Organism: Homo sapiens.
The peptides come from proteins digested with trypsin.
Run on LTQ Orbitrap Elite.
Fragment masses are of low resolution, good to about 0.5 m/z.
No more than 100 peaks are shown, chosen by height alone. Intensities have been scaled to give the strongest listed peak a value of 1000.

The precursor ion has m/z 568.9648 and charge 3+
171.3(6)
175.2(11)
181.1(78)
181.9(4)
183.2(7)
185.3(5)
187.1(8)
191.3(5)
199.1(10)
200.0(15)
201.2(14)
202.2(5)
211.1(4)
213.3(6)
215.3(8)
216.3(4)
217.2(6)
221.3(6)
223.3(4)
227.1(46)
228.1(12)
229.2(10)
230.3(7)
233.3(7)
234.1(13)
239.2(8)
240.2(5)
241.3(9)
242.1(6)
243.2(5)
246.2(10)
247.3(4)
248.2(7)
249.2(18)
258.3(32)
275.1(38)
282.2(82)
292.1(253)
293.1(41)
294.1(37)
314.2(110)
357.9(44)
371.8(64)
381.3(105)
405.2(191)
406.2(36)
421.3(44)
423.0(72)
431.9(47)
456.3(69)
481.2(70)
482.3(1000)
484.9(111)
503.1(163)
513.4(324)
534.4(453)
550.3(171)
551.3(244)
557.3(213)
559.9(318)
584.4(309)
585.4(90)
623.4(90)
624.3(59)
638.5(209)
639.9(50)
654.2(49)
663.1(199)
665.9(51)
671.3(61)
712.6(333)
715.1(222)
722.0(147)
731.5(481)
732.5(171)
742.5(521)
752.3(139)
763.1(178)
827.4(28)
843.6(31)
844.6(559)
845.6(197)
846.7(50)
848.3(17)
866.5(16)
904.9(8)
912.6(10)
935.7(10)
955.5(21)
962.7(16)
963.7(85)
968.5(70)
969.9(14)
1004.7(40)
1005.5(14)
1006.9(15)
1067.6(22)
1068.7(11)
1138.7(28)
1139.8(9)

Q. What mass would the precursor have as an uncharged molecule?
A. First m/z − 1.00728, then × 3: 1703.873 Da.

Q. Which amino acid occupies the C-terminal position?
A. Residue: arginine (R).

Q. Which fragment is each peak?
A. 181.1 y1, 282.2 y2, 371.8 b7^2+, 381.3 y3, 482.3 y8^2+, 484.9 b9^2+, 534.4 b10^2+, 550.3 y4-17, 638.5 y5, 639.9 y11-18^2+, 663.1 b12^2+, 671.3 b6, 712.6 b13^2+, 742.5 b7, 763.1 b14^2+, 963.7 y8, 968.5 b9, 1067.6 b10, 1068.7 b10 M+1, 1138.7 b11, 1139.8 b11 M+1

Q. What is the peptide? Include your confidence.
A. THVADFAPEVAWVTR[Label:13C(6)]
Confidence: 99%
Not ruled out: none

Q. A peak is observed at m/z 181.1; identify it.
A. Assignment for m/z 181.1: y1, i.e. the last residue (R), charge 1+.

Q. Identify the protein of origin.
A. Bifunctional glutamate/proline--tRNA ligase (EPRS1, P07814), residues 1092 to 1106.

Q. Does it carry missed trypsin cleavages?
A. No missed sites.

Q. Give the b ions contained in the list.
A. b6, b7, b9, b10, b11, b12, b13 and b14.